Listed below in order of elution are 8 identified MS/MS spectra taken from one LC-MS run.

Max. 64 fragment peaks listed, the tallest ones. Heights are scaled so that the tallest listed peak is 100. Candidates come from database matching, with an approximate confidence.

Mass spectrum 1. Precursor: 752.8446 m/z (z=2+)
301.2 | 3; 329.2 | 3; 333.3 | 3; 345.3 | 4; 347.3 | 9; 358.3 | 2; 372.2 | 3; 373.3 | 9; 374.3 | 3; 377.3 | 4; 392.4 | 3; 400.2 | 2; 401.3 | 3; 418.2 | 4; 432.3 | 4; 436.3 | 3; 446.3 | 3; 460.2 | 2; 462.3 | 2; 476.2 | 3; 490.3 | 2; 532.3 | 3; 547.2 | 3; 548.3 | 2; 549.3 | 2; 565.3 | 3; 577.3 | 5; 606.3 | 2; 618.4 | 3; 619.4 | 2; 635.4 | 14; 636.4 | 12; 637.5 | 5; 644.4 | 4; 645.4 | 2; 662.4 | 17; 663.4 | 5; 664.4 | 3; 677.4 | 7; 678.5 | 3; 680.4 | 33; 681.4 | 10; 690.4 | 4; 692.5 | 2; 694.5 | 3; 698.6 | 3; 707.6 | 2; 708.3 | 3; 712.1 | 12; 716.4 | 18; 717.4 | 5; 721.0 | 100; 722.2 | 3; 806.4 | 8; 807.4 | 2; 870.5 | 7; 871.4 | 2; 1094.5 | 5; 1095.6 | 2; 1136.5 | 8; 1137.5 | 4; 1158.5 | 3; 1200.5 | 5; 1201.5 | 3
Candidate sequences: {"[iTRAQ8plex]-SQDSM[Oxidation]SSDTAR": "90%"}
Chemical formula: C50[13C]7H97N18[15N]O26S
Bonds covered: 5 of 10
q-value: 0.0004
Order taken from the database: Q2-D3, S4-S6, T9-R11
Marked peaks:
635.4 → b_3
347.3 → y_3
870.5 → y_8
532.3 → y_5-NH3
392.4 → b_1
1158.5 → b_8
694.5 → a_4
329.2 → y_3-H2O
549.3 → y_5
462.3 → y_4
871.4 → y_8 M+1

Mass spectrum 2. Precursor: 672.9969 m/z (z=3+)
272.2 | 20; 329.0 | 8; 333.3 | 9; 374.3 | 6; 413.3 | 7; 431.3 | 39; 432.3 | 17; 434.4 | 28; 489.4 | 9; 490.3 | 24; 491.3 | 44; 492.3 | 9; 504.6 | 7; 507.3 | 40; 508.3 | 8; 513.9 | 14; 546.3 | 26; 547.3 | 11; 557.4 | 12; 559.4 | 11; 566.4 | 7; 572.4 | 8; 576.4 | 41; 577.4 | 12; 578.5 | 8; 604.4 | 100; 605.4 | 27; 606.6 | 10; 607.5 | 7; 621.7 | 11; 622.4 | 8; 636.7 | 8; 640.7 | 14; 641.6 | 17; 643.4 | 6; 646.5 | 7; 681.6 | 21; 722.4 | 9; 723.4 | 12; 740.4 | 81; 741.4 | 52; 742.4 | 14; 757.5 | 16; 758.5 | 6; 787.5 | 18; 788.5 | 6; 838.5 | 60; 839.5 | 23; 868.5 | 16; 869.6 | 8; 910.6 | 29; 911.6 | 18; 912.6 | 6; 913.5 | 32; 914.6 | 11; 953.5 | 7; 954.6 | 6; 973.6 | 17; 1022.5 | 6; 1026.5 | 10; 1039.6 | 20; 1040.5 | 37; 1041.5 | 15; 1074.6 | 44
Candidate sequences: {"[iTRAQ8plex]-GGAPAEGEGTETPPEASR": "90%"}
Chemical formula: C76[13C]7H133N24[15N]O33
Bonds covered: 8 of 17
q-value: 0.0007
Order taken from the database: G1-A3, P4-E6, G7-E8, G9-T10, P14-E15, A16-R18
Marked peaks:
740.4 → y_7-NH3
490.3 → b_3
681.6 → b_12²⁺
787.5 → b_6
973.6 → b_8
868.5 → y_8-H2O
757.5 → y_7
557.4 → b_10-H2O²⁺
559.4 → y_5
333.3 → y_3
329.0 → y_6²⁺
869.6 → y_8-H2O M+1
566.4 → b_10²⁺
758.5 → y_7 M+1
788.5 → b_6 M+1

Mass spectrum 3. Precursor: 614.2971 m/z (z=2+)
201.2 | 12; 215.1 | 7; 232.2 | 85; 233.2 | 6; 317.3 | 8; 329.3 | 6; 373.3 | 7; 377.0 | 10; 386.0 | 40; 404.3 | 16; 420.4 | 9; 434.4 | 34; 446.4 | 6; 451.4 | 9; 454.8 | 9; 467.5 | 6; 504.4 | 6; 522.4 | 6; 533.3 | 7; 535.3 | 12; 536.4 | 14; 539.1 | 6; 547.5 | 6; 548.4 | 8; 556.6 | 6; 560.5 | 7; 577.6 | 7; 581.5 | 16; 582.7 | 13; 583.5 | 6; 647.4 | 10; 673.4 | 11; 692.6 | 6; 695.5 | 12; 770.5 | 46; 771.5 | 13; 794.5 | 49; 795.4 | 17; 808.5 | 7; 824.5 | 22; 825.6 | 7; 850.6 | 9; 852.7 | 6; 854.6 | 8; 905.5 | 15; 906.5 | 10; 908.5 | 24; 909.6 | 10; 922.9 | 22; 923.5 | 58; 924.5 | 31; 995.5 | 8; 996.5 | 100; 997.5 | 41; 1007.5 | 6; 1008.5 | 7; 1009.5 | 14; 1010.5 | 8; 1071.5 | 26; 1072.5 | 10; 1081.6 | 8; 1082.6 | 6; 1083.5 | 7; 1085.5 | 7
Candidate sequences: {"[iTRAQ8plex]-EFNEGDGR": "99%"}
Chemical formula: C44[13C]7H78N15[15N]O19
Bonds covered: 5 of 7
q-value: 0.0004
Order taken from the database: G5-D6, G7-R8
Marked peaks:
996.5 → b_6
232.2 → y_2
794.5 → y_7
997.5 → b_6 M+1
434.4 → b_1
824.5 → b_4
795.4 → y_7 M+1
581.5 → b_2
404.3 → y_4
695.5 → b_3
647.4 → y_6
215.1 → y_2-NH3
533.3 → y_5
825.6 → b_4 M+1
329.3 → y_3-H2O

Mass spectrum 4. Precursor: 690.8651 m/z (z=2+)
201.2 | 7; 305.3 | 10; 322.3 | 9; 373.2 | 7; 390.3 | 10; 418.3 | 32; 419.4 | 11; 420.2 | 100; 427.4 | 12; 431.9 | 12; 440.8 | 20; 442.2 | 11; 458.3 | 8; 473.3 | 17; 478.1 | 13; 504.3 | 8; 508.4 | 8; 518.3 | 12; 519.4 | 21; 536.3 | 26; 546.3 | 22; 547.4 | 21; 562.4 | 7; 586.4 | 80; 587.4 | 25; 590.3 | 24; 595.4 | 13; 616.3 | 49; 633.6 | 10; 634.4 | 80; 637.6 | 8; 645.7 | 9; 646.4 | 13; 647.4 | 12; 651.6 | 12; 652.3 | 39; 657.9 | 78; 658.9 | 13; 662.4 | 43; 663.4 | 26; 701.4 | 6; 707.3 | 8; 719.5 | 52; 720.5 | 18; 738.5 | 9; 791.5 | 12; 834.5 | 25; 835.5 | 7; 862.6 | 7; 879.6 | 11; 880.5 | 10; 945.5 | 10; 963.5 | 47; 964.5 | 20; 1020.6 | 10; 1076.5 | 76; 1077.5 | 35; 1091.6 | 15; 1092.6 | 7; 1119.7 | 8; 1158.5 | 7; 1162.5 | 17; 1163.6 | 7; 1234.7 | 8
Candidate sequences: {"[iTRAQ8plex]-IEDETQVSR": "99%"}
Chemical formula: C50[13C]7H97N16[15N]O22
Bonds covered: 6 of 8
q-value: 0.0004
Order taken from the database: T5-Q6, S8-R9
Marked peaks:
634.4 → a_3
719.5 → y_6
963.5 → y_8
662.4 → b_3
418.3 → b_1
834.5 → y_7
590.3 → y_5
547.4 → b_2
519.4 → a_2
964.5 → y_8 M+1
720.5 → y_6 M+1
1091.6 → a_7
791.5 → b_4
419.4 → b_1 M+1
390.3 → a_1
945.5 → y_8-H2O
1020.6 → b_6
1119.7 → b_7
835.5 → y_7 M+1
701.4 → y_6-H2O

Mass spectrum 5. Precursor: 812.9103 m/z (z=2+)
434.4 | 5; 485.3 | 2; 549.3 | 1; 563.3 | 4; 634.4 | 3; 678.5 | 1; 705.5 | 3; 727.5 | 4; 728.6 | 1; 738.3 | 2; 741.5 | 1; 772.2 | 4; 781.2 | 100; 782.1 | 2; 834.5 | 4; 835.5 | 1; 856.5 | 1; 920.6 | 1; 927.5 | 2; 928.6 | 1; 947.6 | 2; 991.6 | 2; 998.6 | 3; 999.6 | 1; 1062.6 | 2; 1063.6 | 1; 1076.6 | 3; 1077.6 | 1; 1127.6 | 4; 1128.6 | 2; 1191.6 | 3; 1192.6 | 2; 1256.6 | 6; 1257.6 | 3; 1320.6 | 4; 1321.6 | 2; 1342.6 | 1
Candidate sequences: {"[iTRAQ8plex]-EEAAEIEQM[Oxidation]VR": "90%"}
Chemical formula: C60[13C]7H113N18[15N]O25S
Bonds covered: 7 of 10
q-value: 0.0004
Order taken from the database: Q8-R11
Marked peaks:
434.4 → b_1
563.3 → b_2
834.5 → b_5
634.4 → b_3
1076.6 → b_7
705.5 → b_4
1191.6 → y_10
1062.6 → y_9
947.6 → b_6
1192.6 → y_10 M+1
1077.6 → b_7 M+1
835.5 → b_5 M+1
1063.6 → y_9 M+1

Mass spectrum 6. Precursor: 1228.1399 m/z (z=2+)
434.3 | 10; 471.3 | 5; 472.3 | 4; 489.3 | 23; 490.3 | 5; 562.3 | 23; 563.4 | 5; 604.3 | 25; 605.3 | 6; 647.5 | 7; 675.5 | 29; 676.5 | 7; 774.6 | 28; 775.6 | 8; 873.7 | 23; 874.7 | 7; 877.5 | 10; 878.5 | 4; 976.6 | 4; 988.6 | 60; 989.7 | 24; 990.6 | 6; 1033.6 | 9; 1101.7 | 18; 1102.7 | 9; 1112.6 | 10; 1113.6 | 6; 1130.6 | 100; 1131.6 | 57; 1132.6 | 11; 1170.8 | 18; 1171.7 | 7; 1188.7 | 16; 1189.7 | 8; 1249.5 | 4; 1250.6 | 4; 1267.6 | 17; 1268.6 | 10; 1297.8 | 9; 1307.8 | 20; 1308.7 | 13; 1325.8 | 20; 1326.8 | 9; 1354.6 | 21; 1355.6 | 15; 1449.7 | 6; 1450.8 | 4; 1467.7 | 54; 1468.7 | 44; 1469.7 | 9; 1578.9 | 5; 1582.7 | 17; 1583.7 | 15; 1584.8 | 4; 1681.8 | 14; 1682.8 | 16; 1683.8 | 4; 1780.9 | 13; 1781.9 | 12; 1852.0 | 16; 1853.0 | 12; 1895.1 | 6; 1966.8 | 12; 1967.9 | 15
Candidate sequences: {"[iTRAQ8plex]-EQIVVDLSHPGVSADDQVSR": "99%"}
Chemical formula: C97[13C]7H171N30[15N]O37
Bonds covered: 14 of 19
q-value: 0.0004
Order taken from the database: S13-D15, Q17-R20
Marked peaks:
1130.6 → y_11
988.6 → b_6
1131.6 → y_11 M+1
1467.7 → y_14
1468.7 → y_14 M+1
675.5 → b_3
774.6 → b_4
604.3 → y_5
989.7 → b_6 M+1
562.3 → b_2
873.7 → b_5
489.3 → y_4
1354.6 → y_13
1325.8 → b_9
1307.8 → b_9-H2O
1170.8 → b_8-H2O
1101.7 → b_7
1267.6 → y_12
1582.7 → y_15
1852.0 → b_15
1682.8 → y_16 M+1
1188.7 → b_8
1583.7 → y_15 M+1
1355.6 → y_13 M+1
1681.8 → y_16
1780.9 → y_17
1781.9 → y_17 M+1
1853.0 → b_15 M+1
877.5 → y_8
434.3 → b_1
1268.6 → y_12 M+1
1112.6 → y_11-H2O
1033.6 → y_10
1326.8 → b_9 M+1
1102.7 → b_7 M+1
1297.8 → a_9
1189.7 → b_8 M+1
775.6 → b_4 M+1
874.7 → b_5 M+1
676.5 → b_3 M+1
647.5 → a_3
605.3 → y_5 M+1
1449.7 → y_14-H2O
563.4 → b_2 M+1
490.3 → y_4 M+1
471.3 → y_4-H2O
1578.9 → b_12
1250.6 → y_12-NH3
878.5 → y_8 M+1
1249.5 → y_12-H2O
976.6 → y_9

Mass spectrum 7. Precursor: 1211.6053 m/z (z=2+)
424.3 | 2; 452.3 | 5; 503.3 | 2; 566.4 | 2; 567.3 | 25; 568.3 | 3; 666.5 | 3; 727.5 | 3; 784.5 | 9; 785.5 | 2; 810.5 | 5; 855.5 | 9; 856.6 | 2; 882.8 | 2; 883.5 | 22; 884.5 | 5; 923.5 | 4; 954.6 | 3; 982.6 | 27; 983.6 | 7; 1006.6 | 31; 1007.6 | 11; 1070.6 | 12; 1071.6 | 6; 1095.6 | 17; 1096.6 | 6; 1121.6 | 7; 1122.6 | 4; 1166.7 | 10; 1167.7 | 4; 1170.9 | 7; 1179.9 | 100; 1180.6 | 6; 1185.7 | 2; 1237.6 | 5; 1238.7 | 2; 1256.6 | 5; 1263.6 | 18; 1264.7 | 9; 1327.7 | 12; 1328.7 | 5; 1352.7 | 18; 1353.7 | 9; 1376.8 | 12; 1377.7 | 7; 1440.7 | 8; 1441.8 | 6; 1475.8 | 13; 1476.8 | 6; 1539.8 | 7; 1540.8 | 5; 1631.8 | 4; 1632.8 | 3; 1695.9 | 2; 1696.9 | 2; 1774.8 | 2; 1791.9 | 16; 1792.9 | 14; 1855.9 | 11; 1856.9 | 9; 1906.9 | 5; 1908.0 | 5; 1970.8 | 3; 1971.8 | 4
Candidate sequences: {"[iTRAQ8plex]-FDC[Carbamidomethyl]GVVIAADM[Oxidation]LGSYGSLAR": "99%"}
Chemical formula: C98[13C]7H168N27[15N]O33S2
Bonds covered: 14 of 19
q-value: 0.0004
Order taken from the database: G13-S14, G16-R20
Marked peaks:
982.6 → b_6
567.3 → b_2
883.5 → b_5
1352.7 → b_10
1095.6 → b_7
1070.6 → y_10
1327.7 → y_13
1855.9 → y_18
1166.7 → b_8
1856.9 → y_18 M+1
1353.7 → b_10 M+1
784.5 → b_4
855.5 → a_5
1440.7 → y_14
983.6 → b_6 M+1
1539.8 → y_15
1441.8 → y_14 M+1
1096.6 → b_7 M+1
1071.6 → y_10 M+1
452.3 → b_1
810.5 → y_8
1540.8 → y_15 M+1
1256.6 → y_12
1328.7 → y_13 M+1
884.5 → b_5 M+1
1237.6 → b_9
923.5 → y_9
568.3 → b_2 M+1
954.6 → a_6
666.5 → y_6
727.5 → b_3
1185.7 → y_11
785.5 → b_4 M+1
1696.9 → y_17 M+1
424.3 → a_1
1695.9 → y_17
503.3 → y_5

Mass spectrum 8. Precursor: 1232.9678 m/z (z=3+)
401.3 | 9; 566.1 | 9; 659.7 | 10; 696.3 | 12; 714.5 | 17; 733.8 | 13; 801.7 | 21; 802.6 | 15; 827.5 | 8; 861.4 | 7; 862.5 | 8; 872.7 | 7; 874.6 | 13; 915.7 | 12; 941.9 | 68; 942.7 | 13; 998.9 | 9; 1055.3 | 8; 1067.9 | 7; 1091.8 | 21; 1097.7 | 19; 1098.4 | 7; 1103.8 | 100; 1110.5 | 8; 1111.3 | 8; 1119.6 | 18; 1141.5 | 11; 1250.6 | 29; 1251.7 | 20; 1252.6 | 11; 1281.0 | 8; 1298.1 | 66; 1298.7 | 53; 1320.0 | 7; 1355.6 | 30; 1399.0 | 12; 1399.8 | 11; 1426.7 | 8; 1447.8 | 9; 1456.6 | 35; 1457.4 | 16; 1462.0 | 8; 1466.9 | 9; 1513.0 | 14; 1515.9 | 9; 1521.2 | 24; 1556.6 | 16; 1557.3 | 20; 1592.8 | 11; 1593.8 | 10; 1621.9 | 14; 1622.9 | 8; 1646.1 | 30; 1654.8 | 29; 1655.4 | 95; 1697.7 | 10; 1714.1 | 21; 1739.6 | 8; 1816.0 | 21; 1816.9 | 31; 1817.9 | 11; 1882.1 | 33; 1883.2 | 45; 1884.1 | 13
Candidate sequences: {"[Acetyl]-SFIPVAEDSDFPIQNLPYGVFSTQSNPK[iTRAQ8plex]PR": "99%"}
Chemical formula: C162[13C]7H254N41[15N]O51
Bonds covered: 16 of 29
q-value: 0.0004
Order taken from the database: S1-I3, P4-V5, P12-I13, N15-L16, P17-Y18, G19-V20, F21-T23, Q24-S25, P27-R30
Marked peaks:
941.9 → y_14²⁺
1298.1 → y_20²⁺
1883.2 → y_14 M+1
1456.6 → y_23²⁺
1882.1 → y_14
1355.6 → y_21²⁺
1654.8 → y_27²⁺
1250.6 → b_11
1521.2 → y_24²⁺
801.7 → y_4
1816.0 → b_16
1251.7 → b_11 M+1
1119.6 → y_17²⁺
1556.6 → y_25²⁺
1621.9 → y_12
733.8 → y_10²⁺
1399.0 → y_22²⁺
915.7 → y_5
401.3 → y_4²⁺
566.1 → y_7²⁺
1055.3 → y_16²⁺
1622.9 → y_12 M+1

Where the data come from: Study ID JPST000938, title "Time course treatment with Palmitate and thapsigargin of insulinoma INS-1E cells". Species: Rattus rattus. Proteins were cut into peptides with trypsin. Measured on LTQ Orbitrap Velos (CID). MS2 resolution: low (0.5 m/z tolerance).